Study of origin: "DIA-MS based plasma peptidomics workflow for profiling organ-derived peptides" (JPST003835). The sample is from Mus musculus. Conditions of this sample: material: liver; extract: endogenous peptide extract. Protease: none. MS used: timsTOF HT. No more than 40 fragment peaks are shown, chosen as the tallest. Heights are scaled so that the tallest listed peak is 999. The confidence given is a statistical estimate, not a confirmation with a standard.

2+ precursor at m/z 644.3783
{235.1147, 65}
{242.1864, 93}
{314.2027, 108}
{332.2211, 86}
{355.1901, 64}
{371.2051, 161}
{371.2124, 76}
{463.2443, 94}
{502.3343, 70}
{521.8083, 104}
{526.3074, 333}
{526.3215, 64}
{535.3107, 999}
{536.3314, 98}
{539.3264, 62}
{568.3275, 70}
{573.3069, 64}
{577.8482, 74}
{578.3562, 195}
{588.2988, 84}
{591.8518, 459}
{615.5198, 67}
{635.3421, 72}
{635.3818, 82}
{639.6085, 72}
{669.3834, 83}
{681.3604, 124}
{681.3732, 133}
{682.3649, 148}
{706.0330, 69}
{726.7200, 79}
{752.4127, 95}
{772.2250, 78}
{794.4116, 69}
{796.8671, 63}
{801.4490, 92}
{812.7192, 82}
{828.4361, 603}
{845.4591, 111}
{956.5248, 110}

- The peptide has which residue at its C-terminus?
  The residue is serine (S).

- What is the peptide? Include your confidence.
  RVDPVNFKLLS
Probability: 0.99

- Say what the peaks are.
  y3: 332.2211
b3: 371.2051
b6: 681.3732
b7: 828.4361
b8: 956.5248
b9++: 535.3107
b10++: 591.8518
y3-H2O: 314.2027
b9-H2O++: 526.3074
precursor-H2O++: 635.3818
internal KL: 242.1864

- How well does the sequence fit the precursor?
  Using the theoretical m/z of 644.3746, one obtains an error of +5.7 ppm.

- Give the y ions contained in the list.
  y3.